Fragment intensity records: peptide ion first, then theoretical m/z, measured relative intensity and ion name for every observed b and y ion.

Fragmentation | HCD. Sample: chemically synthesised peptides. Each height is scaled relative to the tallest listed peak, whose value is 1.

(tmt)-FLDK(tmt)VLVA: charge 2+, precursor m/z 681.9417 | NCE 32
189.123(0.010) y2,
377.239(0.110) b1,
481.807(0.110) b4++,
490.323(0.050) b2,
531.342(0.390) b5++,
587.884(1.000) b6++,
605.350(0.250) b3,
637.418(0.990) b7++,
758.534(0.170) y5,
873.561(0.030) y6,
986.645(0.050) y7

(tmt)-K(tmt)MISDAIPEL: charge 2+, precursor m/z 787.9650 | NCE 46
132.102(0.050) y1,
261.145(0.030) y2,
358.197(0.090) y3,
517.309(1.000) b5++,
552.828(0.040) b6++,
587.428(0.230) b1,
718.469(0.090) b2,
831.553(0.040) b3,
918.585(0.030) b4,
1033.612(0.300) b5,
1104.649(0.020) b6

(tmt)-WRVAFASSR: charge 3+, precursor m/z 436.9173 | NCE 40
175.119(1.000) y1,
262.151(0.161) y2,
286.679(0.556) b2++,
336.213(0.062) b3++,
349.183(0.432) y3,
371.732(0.210) b4++,
416.250(0.420) b1,
420.220(0.901) y4,
445.266(0.284) b5++,
447.251(0.086) y8++,
480.784(0.173) b6++,
524.300(0.111) b7++,
567.289(0.753) y5,
567.817(0.123) b8++,
572.351(0.025) b2,
638.326(0.741) y6,
671.419(0.025) b3,
737.394(0.457) y7,
742.456(0.049) b4,
889.525(0.074) b5,
893.495(0.025) y8,
960.562(0.025) b6

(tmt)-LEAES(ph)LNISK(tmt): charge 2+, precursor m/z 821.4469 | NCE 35
343.254(0.660) b1,
376.276(0.930) y1,
463.308(0.860) y2,
472.297(1.000) b2,
543.334(0.390) b3,
576.392(0.320) y3,
672.377(0.550) b4,
690.435(0.340) y4,
803.519(0.330) y5

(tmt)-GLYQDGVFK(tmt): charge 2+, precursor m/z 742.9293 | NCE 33
287.192(0.190) b1,
376.276(0.330) y1,
400.276(0.350) b2,
523.344(0.330) y2,
563.339(0.280) b3,
622.413(0.040) y3,
679.434(1.000) y4,
691.398(0.200) b4,
794.461(0.250) y5,
806.425(0.860) b5,
863.446(0.110) b6,
922.520(0.160) y6,
962.514(0.230) b7,
1085.583(0.190) y7,
1109.583(0.090) b8,
1198.667(0.040) y8

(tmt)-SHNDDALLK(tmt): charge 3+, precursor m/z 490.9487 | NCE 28
227.634(0.010) b2++,
245.184(0.020) y2++,
284.656(0.060) b3++,
301.726(0.010) y3++,
342.169(0.170) b4++,
376.276(0.410) y1,
399.683(0.690) b5++,
435.201(1.000) b6++,
454.261(0.060) b2,
489.360(0.670) y2,
491.743(0.180) b7++,
548.285(0.010) b8++,
602.444(0.180) y3,
673.481(0.060) y4,
788.508(0.030) y5,
798.358(0.030) b5,
869.395(0.070) b6,
903.535(0.010) y6,
982.479(0.020) b7

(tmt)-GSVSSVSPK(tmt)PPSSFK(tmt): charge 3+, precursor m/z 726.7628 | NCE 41
287.192(0.110) b1,
374.224(0.240) b2,
376.276(0.400) y1,
397.734(0.040) y5++,
446.260(0.110) y6++,
473.292(0.190) b3,
523.344(0.130) y2,
560.324(0.240) b4,
610.376(0.160) y3,
624.889(0.020) y7++,
644.387(0.330) b9++,
647.356(0.470) b5,
673.416(0.090) y8++,
697.408(0.190) y4,
716.932(0.050) y9++,
746.425(0.310) b6,
784.956(0.020) b12++,
794.461(0.410) y5,
809.982(0.010) y11++,
833.457(0.370) b7,
853.498(0.010) y12++,
891.514(1.000) y6,
930.509(0.020) b8,
1287.767(0.030) b9,
1345.824(0.020) y8,
1432.856(0.010) y9

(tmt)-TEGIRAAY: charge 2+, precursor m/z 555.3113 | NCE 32
182.081(0.510) y1,
253.118(0.260) y2,
324.155(0.030) y3,
331.218(0.190) b1,
393.737(1.000) b5++,
429.256(0.270) b6++,
460.260(0.450) b2,
464.774(0.620) b7++,
480.257(0.060) y4,
517.282(0.580) b3,
593.341(0.040) y5,
630.366(0.500) b4,
650.362(0.630) y6,
779.405(0.290) y7

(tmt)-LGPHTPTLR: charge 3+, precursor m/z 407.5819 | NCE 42
175.119(0.190) y1,
243.655(0.020) y4++,
288.203(0.040) y2,
294.179(0.020) y5++,
317.697(0.040) b4++,
343.254(0.140) b1,
368.221(0.030) b5++,
389.251(0.070) y3,
400.276(1.000) b2,
486.303(0.210) y4,
497.328(0.110) b3,
587.351(0.030) y5,
634.387(0.010) b4

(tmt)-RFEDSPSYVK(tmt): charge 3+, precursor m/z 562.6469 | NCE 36
331.695(0.090) b3++,
376.276(0.490) y1,
389.208(1.000) b4++,
432.724(0.210) b5++,
475.344(0.430) y2,
481.251(0.110) b6++,
524.767(0.210) b7++,
606.298(0.100) b8++,
638.407(0.300) y3,
655.833(0.090) b9++,
725.440(0.390) y4,
777.409(0.230) b4,
822.492(0.260) y5,
864.441(0.080) b5,
909.524(0.310) y6,
1048.526(0.120) b7

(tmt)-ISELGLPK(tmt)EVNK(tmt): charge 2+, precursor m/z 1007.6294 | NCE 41
343.254(0.470) b1,
376.276(0.300) y1,
430.286(0.260) b2,
490.319(0.260) y2,
559.329(0.730) b3,
586.874(0.270) y6++,
589.387(0.220) y3,
643.416(0.040) y7++,
671.927(0.030) y8++,
672.413(0.290) b4,
713.440(0.070) b9++,
718.430(0.130) y4,
729.434(1.000) b5,
842.518(0.470) b6,
1075.688(0.050) y5,
1172.740(0.760) y6,
1285.824(0.080) y7,
1296.829(0.080) b8,
1342.846(0.200) y8,
1425.872(0.070) b9,
1455.930(0.060) y9,
1672.005(0.070) y11

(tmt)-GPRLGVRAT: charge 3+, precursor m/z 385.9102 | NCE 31
120.066(0.265) y1,
191.103(0.059) y2,
270.676(0.382) b3++,
287.192(0.618) b1,
347.204(0.118) y3,
355.729(0.235) b5++,
384.244(0.059) b2,
405.263(0.323) b6++,
435.269(0.088) y8++,
446.272(0.147) y4,
503.294(1.000) y5,
616.378(0.471) y6